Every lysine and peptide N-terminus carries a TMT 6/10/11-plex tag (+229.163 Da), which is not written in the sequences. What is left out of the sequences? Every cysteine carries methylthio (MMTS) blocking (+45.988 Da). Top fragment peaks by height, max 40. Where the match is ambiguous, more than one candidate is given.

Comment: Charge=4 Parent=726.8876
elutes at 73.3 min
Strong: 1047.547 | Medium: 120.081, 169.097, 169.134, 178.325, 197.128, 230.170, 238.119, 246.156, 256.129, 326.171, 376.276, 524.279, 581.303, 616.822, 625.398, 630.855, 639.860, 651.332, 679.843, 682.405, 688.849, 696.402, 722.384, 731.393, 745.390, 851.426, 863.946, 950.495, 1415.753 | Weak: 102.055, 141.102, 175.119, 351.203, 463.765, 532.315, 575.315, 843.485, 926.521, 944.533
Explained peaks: 175.119 is y1; 246.156 is y2; 575.315 is y5; 722.384 is y6; 851.426 is y7; 950.495 is y8; 1415.753 is y13; 1047.547 is b8; 524.279 is b8^2; 581.303 is b9^2; 616.822 is b10^2; 688.849 is b12^2; 745.390 is b13^2; 625.398 is b4-H3PO4; 532.315 is b9-H3PO4^2; 651.332 is b11-H2O^2; 639.860 is b12-H3PO4^2; 679.843 is b12-H2O^2; 696.402 is b13-H3PO4^2; 863.946 is b16-H2O^2; 141.102 is internal PA-CO; 169.097 is internal PA; 169.134 is internal PV-CO; 197.128 is internal PV; 238.119 is internal PAS-H2O; 256.129 is internal PAS; 326.171 is internal PVE; 102.055 is immonium E; 120.081 is immonium F; 230.170 is tag ion
Suggested sequence: VRAS(ph)GPGLNASGIPASLPVEFTIDAR - 0.90
Formula: C122[13C]4H208N34[15N]O41P
Error: +3.6 ppm
Share of listed intensity explained: 82%
Bond coverage: 11 of 25
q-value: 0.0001
Source protein: Filamin-C (Flnc, Q8VHX6)
Species: Mus musculus
Measured neutral mass: 2903.521 Da
Order not fixed by the main ion series: V1-L8, S11-G12, P14-P18, T22-D24

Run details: Taxon: Mus musculus. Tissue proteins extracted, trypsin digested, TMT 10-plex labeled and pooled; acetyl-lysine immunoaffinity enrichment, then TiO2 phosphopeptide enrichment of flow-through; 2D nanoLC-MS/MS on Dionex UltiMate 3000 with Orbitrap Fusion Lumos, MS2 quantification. The sample: strain: C57BL/6J; material: quadriceps muscle; extract: TiO2 phosphopeptide enrichment (acetyl-lysine flow-through); sex: male; mixed groups: young, aged, aged + Corylin, pooled reference. Proteins were proteolysed with trypsin. Instrument = Orbitrap Fusion Lumos.